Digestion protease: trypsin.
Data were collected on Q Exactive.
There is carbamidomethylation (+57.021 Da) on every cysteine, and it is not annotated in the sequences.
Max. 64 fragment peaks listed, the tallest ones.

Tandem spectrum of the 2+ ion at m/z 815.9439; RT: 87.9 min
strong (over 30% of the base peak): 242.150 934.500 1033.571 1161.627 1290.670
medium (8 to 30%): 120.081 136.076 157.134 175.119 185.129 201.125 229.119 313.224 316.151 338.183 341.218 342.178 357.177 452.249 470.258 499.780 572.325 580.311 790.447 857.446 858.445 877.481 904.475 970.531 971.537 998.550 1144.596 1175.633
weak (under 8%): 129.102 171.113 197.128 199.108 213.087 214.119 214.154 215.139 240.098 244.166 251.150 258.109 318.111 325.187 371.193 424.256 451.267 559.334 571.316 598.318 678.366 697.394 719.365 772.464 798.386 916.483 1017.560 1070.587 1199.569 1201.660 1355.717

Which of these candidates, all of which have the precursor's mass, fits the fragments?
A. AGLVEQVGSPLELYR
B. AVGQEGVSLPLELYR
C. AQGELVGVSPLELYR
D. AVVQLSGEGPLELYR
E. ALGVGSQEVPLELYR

Best fit: A
Matched b and y ions stand at 15 for A, 6 for B, 8 for C, 6 for D and 9 for E.

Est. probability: 0.99
Identified fragments: immonium Y (136.08), int GL (171.11), y1 (175.12), int VE-CO (201.13), a3 (214.15), int VE (229.12), int EQ-H2O (240.10), b3 (242.15), int EQ (258.11), a4 (313.22), y2 (338.18), b4 (341.22), int VEQ (357.18), y3 (451.27), b5-H2O (452.25), b5 (470.26), y4 (580.31), b6 (598.32), b7 (697.39), y6 (790.45), y7 (877.48), y8-H2O (916.48), y8 (934.50), y9 (1033.57), y10-NH3 (1144.60), y10 (1161.63), y11 (1290.67)